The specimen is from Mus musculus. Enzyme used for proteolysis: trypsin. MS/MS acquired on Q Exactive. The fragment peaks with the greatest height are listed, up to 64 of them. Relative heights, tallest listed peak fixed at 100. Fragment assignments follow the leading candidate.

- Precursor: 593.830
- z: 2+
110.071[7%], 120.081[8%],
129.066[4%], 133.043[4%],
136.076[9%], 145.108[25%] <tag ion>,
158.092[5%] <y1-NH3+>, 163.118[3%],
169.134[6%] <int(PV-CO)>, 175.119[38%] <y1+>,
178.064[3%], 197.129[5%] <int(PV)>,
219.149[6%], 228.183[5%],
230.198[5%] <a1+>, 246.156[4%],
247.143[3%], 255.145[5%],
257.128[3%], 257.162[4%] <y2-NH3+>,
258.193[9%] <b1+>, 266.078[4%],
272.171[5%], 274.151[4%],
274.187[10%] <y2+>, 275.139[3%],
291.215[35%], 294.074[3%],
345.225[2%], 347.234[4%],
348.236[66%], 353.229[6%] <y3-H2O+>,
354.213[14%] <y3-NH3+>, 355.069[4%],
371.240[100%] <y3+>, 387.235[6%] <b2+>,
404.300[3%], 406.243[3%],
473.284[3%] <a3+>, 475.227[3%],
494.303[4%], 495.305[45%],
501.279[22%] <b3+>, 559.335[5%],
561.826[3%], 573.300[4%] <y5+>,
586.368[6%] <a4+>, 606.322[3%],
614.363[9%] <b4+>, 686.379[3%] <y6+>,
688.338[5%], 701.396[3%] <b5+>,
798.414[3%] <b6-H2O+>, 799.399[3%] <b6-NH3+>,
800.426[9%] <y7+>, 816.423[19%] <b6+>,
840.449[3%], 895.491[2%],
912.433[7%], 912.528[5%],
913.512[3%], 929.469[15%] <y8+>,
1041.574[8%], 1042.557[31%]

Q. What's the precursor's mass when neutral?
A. With 1.00728 as the proton mass, (m/z − 1.00728) × 2 = 1185.645 Da.

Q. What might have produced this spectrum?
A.
1. (itraq4)-LENISDPVR 0.99

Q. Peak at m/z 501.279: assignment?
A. m/z 501.279 is due to b3+, that is, the first 3 residues (LEN), charge 1+.

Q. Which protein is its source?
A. T-complex protein 11 (Tcp11, Q01755), residues 246 to 254.